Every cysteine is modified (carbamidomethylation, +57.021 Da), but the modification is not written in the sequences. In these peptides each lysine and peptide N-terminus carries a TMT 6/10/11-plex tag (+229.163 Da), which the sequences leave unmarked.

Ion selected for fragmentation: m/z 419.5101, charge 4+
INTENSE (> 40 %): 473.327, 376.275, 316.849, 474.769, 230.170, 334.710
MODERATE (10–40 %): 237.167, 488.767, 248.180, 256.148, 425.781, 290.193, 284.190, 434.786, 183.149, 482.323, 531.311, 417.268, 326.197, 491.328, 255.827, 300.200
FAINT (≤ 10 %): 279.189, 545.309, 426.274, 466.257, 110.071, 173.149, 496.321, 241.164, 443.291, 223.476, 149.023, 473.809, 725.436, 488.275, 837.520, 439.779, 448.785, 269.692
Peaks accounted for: 473.33 -> y2+, 376.28 -> y1+, 230.17 -> intact tag, 334.71 -> b4-H3PO4++, 237.17 -> y2++, 488.77 -> b6++, 300.20 -> b3++, 545.31 -> b7++, 496.32 -> b7-H3PO4++, 443.29 -> b2+, 439.78 -> b6-H3PO4++
Putative IDs: {"GRRS[Phospho]PILLPK": 0.99}
Chemical formula: C67[13C]8H134N19[15N]2O19P
Calculated mass: 1674.0112 Da
Bond coverage: 6 of 9
Residues whose order the peaks leave open: G1-R2, S4-I6

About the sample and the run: The sample under study is from Homo sapiens. Enzymatic digestion was performed using trypsin. The data come from Q Exactive.